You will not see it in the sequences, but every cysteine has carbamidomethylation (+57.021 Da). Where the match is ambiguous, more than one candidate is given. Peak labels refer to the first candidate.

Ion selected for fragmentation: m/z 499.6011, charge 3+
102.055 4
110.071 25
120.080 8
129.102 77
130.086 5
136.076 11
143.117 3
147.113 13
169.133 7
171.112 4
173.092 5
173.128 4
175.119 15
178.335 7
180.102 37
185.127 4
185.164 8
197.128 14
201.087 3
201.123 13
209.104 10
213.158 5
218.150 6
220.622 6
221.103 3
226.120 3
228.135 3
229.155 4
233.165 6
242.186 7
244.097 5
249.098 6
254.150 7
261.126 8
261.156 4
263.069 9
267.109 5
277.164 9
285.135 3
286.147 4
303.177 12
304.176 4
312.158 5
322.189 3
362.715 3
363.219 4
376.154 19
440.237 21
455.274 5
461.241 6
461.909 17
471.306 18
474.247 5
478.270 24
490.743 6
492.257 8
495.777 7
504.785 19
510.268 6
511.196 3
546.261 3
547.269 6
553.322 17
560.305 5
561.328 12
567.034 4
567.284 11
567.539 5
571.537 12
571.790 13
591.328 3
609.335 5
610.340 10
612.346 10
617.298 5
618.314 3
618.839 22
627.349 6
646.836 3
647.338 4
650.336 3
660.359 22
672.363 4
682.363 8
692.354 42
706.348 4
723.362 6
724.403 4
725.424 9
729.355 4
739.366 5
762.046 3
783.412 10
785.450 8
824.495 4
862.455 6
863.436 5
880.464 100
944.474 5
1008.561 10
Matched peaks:
mz,ion
102.055,E immonium
110.071,H immonium
175.119,y1
197.128,b2-CH4SO
220.622,y3++
261.126,b2
277.164,y4++
303.177,y2
312.158,b3-CH4SO
376.154,b3
440.237,y3
461.909,y11+++
478.270,p-CH4SO+++
495.777,y8-H2O++
504.785,y8++
553.322,y4
561.328,y9++
618.839,y10++
660.359,y11-CH4SO++
682.363,y5
692.354,y11++
706.348,int(PTELHQ)
783.412,y6
862.455,y7-H2O
863.436,y7-NH3
880.464,y7
944.474,b8
1008.561,y8
Top hit: IM[Oxidation]DIKPTELHQR (confidence 0.99)
Mods: oxidation on M2; Calculated mass: 1495.7817 Da; Share of listed intensity explained: 47%; Order not shown by the fragments: none

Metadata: Organism(s): Vibrio cholerae O1 biovar El Tor str. N16961. Experimental condition: strain: N16961; material: membrane fraction; fraction: gel band 10. Digest: trypsin. The peptides were measured on Orbitrap Fusion Lumos.